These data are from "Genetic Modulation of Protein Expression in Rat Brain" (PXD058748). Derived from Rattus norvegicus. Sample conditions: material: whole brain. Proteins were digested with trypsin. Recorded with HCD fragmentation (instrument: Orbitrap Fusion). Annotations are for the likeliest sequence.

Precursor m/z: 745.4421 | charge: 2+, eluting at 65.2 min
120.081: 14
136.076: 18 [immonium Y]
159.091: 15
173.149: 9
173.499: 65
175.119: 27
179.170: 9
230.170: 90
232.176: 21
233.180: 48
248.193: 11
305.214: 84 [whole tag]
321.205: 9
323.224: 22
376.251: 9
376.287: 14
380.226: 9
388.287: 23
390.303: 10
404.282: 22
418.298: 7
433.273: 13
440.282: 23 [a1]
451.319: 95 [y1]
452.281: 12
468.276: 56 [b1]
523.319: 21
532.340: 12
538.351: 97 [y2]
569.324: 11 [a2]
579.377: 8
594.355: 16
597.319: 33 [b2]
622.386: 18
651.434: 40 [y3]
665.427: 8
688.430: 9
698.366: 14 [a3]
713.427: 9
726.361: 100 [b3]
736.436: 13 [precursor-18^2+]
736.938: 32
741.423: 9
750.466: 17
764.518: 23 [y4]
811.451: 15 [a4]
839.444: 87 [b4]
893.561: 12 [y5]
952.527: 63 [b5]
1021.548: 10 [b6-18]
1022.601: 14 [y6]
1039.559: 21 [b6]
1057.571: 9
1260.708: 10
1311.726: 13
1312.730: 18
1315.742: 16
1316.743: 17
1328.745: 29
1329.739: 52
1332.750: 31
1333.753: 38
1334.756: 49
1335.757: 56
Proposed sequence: (tmtpro)-YEELLSK(tmtpro)
Estimated confidence: 0.99
Could also be: -
Elemental formula: C56[13C]14H114N10[15N]4O20; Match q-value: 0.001; Order taken from the database: none